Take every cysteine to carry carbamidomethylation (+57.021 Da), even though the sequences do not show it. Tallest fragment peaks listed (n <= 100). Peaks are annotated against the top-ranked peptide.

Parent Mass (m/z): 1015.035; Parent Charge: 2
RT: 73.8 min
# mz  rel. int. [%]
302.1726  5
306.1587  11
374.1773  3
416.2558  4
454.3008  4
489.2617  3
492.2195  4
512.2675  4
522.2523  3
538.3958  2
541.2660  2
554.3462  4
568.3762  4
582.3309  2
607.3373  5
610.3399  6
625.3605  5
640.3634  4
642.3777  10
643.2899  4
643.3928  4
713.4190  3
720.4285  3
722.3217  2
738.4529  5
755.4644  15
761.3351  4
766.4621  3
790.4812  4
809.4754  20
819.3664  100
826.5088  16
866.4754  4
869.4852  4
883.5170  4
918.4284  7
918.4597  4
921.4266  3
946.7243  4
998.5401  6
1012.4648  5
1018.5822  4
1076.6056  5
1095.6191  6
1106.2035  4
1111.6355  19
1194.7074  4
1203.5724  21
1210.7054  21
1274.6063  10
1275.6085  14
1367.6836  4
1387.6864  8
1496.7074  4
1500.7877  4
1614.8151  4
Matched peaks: 302.1726 = b3 | 306.1587 = y2 | 454.3008 = internal-LLNL | 492.2195 = y4 | 512.2675 = b5-17 | 625.3605 = b6-17 | 642.3777 = b6 | 722.3217 = y6 | 738.4529 = b7-17 | 755.4644 = b7 | 809.4754 = b8-17 | 819.3664 = y7 | 826.5088 = b8 | 883.5170 = b9 | 918.4284 = y8 | 998.5401 = b10 | 1111.6355 = b11 | 1203.5724 = y11 | 1210.7054 = b12 | 1274.6063 = y12 | 1275.6085 = y12 M+1 | 1387.6864 = y13 | 1500.7877 = y14 | 1614.8151 = y15
First choice: STLLNLLAGDLVPTEGEMR (99%)
Modifications: none
Theoretical neutral mass: 2028.0561 Da
Bond coverage: 13 of 18
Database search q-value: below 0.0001
Protein match: ABC transporter F family member 4 (ABCF4, Q9M1H3)
Location: 537-555
Protein's organism: Arabidopsis thaliana
Observed mass: 2028.055 Da
Order taken from the database: S1-L3, T14-E15, G16-E17, M18-R19

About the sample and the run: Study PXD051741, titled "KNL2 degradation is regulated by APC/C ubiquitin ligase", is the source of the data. Sample origin: Arabidopsis thaliana. Recorded for this sample: extract: IgG bead affinity purification, in-gel tryptic digest. Proteins were digested with trypsin. For these measurements the instrument was maXis.